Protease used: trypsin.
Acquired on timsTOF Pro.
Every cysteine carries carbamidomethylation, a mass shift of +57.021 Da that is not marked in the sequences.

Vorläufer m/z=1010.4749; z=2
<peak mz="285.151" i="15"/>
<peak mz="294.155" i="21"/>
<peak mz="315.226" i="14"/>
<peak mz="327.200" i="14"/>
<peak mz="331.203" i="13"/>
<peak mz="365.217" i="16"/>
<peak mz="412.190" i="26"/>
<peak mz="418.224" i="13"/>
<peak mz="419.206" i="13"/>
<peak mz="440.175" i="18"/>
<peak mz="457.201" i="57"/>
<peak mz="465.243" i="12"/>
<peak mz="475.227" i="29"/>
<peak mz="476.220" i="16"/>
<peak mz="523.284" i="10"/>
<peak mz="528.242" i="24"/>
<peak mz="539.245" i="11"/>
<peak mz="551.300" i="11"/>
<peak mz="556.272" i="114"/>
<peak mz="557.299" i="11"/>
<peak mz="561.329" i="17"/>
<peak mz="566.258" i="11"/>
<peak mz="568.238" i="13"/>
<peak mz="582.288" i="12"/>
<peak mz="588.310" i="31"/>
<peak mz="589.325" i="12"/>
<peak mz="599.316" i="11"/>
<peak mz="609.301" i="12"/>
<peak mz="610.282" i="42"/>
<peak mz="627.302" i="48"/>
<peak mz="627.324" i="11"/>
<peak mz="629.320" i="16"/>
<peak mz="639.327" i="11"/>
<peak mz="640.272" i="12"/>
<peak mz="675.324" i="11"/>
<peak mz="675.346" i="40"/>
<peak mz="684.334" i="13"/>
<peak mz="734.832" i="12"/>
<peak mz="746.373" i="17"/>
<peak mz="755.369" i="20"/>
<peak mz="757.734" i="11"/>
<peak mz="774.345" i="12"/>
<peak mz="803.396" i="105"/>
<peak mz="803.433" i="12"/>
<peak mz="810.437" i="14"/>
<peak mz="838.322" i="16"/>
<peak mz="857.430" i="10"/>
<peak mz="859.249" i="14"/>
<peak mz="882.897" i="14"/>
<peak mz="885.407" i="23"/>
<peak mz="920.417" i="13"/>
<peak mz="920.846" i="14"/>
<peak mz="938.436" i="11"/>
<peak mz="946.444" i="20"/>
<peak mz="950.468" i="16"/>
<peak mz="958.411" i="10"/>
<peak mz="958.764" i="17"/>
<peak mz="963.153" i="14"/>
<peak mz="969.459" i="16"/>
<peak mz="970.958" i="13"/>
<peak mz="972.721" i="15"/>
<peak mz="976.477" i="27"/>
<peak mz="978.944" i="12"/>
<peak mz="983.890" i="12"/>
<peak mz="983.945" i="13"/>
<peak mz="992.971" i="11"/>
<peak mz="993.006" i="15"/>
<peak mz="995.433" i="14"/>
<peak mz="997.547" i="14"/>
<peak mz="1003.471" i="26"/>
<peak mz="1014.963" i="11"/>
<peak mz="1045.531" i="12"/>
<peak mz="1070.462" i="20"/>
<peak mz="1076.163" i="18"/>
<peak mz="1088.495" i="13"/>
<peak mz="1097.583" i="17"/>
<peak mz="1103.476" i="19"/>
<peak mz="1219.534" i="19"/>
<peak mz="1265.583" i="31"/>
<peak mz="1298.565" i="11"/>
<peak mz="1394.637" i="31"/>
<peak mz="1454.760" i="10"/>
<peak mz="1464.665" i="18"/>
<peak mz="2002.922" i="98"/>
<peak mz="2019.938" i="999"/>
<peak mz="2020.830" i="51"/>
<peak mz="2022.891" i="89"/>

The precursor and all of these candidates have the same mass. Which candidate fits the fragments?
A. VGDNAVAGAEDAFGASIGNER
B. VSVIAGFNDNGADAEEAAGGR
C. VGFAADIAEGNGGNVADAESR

A fits best. b and y ions matched: 14 for A, 0 for B and 0 for C.

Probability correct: 0.99
Annotated peaks:
| m/z | ion |
|---|---|
| 475.23 | y4+ |
| 588.31 | y5+ |
| 675.35 | y6+ |
| 746.37 | y7+ |
| 803.40 | y8+ |
| 950.47 | y9+ |
| 1265.58 | y12+ |
| 1464.67 | y15+ |
| 457.20 | b5+ |
| 556.27 | b6+ |
| 627.30 | b7+ |
| 684.33 | b8+ |
| 755.37 | b9+ |
| 1070.46 | b12+ |
| 440.18 | b5-NH3+ |
| 539.25 | b6-NH3+ |
| 609.30 | b7-H2O+ |
| 610.28 | b7-NH3+ |
| 599.32 | a7+ |
| 2019.94 | prec+ |